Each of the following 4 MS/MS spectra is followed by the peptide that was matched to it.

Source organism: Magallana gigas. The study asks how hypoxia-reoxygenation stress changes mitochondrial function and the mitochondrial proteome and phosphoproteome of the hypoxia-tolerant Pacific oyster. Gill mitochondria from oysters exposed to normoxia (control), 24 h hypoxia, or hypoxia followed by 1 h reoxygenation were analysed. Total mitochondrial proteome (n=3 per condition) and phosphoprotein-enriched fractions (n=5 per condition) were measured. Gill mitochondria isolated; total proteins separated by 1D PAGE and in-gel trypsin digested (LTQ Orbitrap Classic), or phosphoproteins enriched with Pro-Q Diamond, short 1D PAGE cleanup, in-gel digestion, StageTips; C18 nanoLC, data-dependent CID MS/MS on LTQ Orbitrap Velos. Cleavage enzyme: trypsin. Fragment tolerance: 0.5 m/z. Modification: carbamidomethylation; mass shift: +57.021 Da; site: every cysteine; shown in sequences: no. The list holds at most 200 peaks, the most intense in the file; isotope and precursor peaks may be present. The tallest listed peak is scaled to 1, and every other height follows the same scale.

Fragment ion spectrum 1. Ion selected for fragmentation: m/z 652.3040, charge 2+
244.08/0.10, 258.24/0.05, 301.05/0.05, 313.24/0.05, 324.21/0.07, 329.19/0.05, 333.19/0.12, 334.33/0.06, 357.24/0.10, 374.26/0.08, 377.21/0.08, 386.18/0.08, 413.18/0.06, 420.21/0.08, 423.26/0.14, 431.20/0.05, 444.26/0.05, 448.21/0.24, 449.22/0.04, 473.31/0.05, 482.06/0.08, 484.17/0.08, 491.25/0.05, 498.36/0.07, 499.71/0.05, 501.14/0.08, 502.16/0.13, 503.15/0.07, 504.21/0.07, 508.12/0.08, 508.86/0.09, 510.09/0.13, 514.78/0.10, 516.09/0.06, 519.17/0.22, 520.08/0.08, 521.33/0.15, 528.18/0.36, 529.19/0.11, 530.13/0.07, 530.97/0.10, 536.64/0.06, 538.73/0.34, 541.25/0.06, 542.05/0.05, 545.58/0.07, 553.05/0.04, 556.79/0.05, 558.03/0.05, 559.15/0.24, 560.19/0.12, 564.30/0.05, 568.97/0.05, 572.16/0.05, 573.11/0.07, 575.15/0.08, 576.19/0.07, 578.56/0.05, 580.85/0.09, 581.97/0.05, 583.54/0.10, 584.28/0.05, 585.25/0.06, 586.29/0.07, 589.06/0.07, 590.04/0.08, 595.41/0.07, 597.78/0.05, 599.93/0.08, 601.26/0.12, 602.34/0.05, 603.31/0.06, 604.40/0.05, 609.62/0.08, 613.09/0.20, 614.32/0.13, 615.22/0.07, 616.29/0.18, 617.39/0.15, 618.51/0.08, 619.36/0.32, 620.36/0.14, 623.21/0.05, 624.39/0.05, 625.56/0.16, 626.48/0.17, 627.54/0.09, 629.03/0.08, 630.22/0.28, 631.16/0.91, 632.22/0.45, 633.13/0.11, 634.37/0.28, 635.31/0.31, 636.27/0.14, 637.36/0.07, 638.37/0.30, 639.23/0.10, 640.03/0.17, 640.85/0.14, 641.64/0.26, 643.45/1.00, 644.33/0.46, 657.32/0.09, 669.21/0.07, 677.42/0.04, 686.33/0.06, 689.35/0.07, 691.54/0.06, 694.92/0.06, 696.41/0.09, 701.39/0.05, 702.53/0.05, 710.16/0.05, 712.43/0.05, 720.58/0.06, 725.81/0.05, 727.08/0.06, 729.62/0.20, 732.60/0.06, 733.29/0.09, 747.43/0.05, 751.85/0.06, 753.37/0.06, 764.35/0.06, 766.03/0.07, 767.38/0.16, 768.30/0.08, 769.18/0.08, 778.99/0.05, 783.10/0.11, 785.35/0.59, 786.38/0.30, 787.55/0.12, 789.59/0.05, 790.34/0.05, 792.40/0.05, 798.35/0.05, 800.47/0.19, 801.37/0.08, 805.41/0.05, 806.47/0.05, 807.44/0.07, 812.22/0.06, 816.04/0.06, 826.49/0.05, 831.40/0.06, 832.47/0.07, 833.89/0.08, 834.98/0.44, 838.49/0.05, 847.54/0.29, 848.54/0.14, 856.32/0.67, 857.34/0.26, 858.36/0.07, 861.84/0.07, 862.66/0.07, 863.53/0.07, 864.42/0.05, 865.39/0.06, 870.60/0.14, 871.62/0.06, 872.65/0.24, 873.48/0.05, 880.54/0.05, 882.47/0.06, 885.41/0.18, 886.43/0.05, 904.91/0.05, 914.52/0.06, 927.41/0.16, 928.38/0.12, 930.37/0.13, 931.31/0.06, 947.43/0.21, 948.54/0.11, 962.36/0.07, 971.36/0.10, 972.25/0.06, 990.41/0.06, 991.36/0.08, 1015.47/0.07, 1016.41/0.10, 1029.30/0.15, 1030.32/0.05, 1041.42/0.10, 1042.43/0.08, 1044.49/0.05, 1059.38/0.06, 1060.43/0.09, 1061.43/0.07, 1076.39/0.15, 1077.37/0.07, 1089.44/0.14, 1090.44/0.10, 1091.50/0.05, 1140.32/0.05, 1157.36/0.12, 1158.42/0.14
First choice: FDNAAEPPEWK
Chance of being right: 99%
Share of listed intensity explained: 28%
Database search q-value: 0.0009
Residues whose order the peaks leave open: F1-D2, E6-P7, P8-E9
Fragment assignments: 643.45 [parent-H2O++]; 631.16 [b(6)-NH3+]; 856.32 [y(7)+]; 785.35 [y(6)+]; 632.22 [b(6)-NH3+ isotope]; 786.38 [y(6)+ isotope]; 630.22 [b(6)-H2O+]; 857.34 [y(7)+ isotope]; 448.21 [b(4)+]; 559.15 [y(4)+]; 519.17 [b(5)+]; 927.41 [y(8)+]; 521.33 [y(9)++]; 502.16 [b(5)-NH3+]; 333.19 [y(2)+]; 1157.36 [b(10)+]; 1041.42 [y(9)+]; 971.36 [b(9)+]; 520.08 [b(5)+ isotope]; 377.21 [b(3)+]; 1042.43 [y(9)+ isotope]; 501.14 [b(5)-H2O+]; 972.25 [b(9)+ isotope]; 431.20 [b(4)-NH3+]; 449.22 [b(4)+ isotope]

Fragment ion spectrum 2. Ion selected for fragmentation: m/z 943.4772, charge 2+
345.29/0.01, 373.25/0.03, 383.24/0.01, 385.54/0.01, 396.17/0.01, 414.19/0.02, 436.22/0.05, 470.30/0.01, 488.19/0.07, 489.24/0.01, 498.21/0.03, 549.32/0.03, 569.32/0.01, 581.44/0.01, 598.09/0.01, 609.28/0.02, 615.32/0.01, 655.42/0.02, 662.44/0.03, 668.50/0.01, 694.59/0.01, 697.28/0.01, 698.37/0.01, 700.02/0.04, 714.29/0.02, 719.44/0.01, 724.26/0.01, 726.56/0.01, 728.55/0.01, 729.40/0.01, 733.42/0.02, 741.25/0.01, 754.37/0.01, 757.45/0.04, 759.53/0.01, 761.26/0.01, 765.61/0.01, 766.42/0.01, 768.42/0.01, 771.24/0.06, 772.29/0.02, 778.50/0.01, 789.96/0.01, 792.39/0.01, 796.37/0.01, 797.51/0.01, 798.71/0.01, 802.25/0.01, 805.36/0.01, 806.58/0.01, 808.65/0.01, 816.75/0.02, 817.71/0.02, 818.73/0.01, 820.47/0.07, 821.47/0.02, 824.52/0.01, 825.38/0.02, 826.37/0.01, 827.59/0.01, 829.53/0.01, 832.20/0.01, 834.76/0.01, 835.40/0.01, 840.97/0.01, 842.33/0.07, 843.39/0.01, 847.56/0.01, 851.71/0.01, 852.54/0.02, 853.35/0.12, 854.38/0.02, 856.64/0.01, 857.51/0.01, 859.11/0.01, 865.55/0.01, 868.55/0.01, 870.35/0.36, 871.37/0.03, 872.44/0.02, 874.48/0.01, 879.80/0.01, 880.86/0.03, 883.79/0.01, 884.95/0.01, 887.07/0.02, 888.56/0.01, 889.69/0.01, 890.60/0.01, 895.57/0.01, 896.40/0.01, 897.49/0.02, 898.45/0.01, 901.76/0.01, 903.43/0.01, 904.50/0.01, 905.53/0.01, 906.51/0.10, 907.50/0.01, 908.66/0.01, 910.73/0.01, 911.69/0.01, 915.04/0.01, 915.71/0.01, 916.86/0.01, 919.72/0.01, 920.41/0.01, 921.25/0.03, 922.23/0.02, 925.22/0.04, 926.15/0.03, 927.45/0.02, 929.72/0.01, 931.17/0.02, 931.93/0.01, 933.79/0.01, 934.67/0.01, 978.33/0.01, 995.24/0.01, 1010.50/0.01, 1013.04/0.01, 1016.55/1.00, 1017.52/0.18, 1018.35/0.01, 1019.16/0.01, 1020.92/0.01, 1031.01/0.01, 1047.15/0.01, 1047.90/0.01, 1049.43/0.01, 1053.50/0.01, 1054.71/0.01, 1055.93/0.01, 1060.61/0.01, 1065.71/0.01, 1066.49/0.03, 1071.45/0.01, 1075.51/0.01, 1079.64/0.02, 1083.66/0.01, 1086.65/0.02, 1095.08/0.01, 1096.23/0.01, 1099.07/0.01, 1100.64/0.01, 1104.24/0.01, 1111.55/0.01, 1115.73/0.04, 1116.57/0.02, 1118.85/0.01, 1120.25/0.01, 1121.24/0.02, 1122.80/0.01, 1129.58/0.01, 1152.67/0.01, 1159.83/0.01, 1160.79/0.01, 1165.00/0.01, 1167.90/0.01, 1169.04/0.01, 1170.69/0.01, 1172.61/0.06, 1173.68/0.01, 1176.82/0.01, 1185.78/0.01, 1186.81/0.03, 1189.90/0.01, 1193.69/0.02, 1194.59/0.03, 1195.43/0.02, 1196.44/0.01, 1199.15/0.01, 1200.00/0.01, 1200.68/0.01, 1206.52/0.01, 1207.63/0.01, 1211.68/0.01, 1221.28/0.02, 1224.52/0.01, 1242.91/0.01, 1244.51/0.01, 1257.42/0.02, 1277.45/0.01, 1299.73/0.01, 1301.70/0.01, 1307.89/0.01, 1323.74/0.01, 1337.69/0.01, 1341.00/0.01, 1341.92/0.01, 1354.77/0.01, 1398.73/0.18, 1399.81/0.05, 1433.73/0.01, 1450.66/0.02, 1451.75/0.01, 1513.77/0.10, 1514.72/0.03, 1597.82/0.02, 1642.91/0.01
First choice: ENEDRINSKLTPWGAR
Chance of being right: 95%
Share of listed intensity explained: 21%
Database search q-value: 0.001
Residues whose order the peaks leave open: E1-E3, R5-N7, S8-K9, L10-R16
Fragment assignments: 870.35 [y(15)-H2O++]; 1398.73 [y(12)+]; 853.35 [b(7)-H2O+]; 1513.77 [y(13)+]; 488.19 [b(4)+]; 1399.81 [y(12)+ isotope]; 700.02 [y(12)++]; 871.37 [b(7)+]; 1514.72 [y(13)+ isotope]; 373.25 [b(3)+]; 1086.65 [b(9)+]; 872.44 [b(7)+ isotope]

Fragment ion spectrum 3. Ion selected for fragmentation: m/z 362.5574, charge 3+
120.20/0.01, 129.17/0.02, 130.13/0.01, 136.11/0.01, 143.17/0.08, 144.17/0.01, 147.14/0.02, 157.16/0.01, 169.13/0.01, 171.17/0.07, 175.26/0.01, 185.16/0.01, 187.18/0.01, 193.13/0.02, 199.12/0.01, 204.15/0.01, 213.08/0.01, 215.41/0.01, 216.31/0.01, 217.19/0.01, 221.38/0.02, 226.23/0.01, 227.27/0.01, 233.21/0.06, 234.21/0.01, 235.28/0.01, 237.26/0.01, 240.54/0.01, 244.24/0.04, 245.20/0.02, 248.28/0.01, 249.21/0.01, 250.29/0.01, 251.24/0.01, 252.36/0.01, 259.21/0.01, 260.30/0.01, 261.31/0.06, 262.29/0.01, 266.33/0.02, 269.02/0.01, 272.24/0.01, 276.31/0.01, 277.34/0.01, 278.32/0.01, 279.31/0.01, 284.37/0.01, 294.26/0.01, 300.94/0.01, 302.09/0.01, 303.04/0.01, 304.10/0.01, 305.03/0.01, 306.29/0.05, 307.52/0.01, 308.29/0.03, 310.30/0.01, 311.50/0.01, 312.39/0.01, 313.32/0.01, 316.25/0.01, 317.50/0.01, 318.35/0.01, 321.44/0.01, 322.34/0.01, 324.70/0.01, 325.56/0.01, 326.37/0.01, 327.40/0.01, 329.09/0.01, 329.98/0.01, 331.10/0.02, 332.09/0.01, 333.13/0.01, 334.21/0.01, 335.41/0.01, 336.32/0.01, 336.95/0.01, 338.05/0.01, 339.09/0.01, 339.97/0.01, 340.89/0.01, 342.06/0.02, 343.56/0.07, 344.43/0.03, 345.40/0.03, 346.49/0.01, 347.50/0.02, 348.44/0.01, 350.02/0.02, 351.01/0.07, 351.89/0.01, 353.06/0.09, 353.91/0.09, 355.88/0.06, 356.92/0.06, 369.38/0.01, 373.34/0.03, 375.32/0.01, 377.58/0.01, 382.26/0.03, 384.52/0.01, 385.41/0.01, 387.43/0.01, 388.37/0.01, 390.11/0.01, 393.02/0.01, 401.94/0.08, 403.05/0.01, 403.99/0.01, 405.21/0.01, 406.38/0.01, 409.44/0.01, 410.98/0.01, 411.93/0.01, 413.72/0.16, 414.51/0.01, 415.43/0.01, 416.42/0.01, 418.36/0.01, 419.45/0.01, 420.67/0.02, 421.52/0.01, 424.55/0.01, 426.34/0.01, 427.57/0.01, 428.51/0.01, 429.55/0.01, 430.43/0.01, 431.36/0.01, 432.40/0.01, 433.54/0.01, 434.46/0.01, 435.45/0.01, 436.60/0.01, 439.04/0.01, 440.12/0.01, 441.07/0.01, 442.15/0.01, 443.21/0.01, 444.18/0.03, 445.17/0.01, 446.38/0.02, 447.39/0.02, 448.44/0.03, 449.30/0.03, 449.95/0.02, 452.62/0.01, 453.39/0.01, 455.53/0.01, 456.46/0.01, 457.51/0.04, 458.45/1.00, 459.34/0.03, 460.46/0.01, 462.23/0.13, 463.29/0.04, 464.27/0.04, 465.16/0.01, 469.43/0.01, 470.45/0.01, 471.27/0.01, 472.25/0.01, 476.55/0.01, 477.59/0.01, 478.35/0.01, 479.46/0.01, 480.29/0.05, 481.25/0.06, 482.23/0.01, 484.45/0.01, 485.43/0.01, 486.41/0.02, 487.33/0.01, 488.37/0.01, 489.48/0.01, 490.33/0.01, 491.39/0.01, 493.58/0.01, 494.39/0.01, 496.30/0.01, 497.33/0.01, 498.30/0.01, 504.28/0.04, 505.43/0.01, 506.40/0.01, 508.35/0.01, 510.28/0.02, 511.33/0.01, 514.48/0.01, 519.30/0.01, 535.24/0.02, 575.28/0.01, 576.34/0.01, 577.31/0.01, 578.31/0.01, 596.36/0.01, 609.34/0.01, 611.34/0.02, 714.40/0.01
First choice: GLITTEKPVK
Chance of being right: 95%
Share of listed intensity explained: 31%
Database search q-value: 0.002
Residues whose order the peaks leave open: G1-L2, K7-K10
Fragment assignments: 458.45 [y(8)++]; 401.94 [y(7)++]; 143.17 [a(2)+]; 171.17 [b(2)+]; 308.29 [b(6)++]; 486.41 [b(5)+]; 129.17 [y(1)-H2O+]; 487.33 [b(5)+ isotope]

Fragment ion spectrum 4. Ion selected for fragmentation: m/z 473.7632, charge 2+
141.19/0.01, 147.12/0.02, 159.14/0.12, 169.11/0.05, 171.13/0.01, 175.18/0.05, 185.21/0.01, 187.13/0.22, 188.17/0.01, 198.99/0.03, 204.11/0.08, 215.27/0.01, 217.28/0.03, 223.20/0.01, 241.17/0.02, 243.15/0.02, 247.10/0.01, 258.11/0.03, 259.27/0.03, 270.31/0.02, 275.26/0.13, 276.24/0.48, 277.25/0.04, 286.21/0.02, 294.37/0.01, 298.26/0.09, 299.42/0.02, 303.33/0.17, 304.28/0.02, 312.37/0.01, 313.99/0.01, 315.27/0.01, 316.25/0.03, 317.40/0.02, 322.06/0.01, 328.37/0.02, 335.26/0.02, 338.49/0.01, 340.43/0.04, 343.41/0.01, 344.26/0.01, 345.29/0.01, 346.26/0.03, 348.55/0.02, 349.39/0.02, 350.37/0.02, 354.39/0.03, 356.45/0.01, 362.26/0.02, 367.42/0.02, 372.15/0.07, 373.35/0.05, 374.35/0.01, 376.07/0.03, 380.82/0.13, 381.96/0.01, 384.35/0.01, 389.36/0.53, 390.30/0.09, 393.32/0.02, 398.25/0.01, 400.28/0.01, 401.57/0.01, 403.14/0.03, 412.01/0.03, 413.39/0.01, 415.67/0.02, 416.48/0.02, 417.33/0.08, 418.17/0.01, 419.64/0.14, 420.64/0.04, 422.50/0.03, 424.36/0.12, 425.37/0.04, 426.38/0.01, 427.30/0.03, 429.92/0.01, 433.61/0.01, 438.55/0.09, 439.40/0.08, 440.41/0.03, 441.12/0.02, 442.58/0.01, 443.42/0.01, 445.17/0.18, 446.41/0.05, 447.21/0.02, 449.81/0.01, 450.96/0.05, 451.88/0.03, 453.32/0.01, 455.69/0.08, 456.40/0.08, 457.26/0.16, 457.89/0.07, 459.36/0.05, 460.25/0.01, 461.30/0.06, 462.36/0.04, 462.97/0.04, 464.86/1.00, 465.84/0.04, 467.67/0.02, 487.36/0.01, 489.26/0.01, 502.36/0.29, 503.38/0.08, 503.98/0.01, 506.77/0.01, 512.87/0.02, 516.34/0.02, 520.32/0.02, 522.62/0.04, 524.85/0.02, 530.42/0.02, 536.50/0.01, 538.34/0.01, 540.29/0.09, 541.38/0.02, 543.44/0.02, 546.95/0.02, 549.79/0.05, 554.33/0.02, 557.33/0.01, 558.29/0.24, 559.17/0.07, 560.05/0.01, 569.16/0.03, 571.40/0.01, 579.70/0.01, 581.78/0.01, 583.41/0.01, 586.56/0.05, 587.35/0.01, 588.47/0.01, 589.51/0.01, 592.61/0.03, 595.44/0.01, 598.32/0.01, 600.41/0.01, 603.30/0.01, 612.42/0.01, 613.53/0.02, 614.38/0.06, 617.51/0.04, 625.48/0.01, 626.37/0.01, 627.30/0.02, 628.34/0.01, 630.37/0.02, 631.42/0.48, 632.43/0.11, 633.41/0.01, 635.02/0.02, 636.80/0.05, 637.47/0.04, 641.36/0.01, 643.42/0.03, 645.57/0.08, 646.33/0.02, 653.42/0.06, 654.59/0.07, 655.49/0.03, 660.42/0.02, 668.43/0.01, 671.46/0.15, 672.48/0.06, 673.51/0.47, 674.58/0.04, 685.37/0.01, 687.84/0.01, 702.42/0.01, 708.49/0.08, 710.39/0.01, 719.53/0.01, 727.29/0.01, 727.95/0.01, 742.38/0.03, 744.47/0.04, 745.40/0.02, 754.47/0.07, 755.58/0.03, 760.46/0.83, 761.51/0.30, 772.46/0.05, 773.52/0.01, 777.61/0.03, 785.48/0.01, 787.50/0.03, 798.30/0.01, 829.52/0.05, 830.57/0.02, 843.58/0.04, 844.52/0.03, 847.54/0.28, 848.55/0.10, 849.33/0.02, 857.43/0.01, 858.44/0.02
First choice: VSEELITR
Chance of being right: 99%
Share of listed intensity explained: 57%
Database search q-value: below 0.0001
Residues whose order the peaks leave open: none
Fragment assignments: 464.86 [parent-H2O++]; 760.46 [y(6)+]; 389.36 [y(3)+]; 631.42 [y(5)+]; 276.24 [y(2)+]; 761.51 [y(6)+ isotope]; 502.36 [y(4)+]; 847.54 [y(7)+]; 558.29 [b(5)+]; 187.13 [b(2)+]; 445.17 [b(4)+]; 671.46 [b(6)+]; 380.82 [y(6)++]; 424.36 [y(7)++]; 159.14 [a(2)+]; 632.43 [y(5)+ isotope]; 848.55 [y(7)+ isotope]; 540.29 [b(5)-H2O+]; 390.30 [y(3)+ isotope]; 298.26 [b(3)-H2O+]; 503.38 [y(4)+ isotope]; 754.47 [b(7)-H2O+]; 559.17 [b(5)+ isotope]; 653.42 [b(6)-H2O+]; 672.48 [b(6)+ isotope]; 614.38 [y(5)-NH3+]; 175.18 [y(1)+]; 772.46 [b(7)+]; 829.52 [y(7)-H2O+]; 169.11 [b(2)-H2O+]; 427.30 [b(4)-H2O+]; 755.58 [b(7)-H2O+ isotope]; 830.57 [y(7)-H2O+ isotope]; 541.38 [b(5)-H2O+ isotope]; 773.52 [b(7)+ isotope]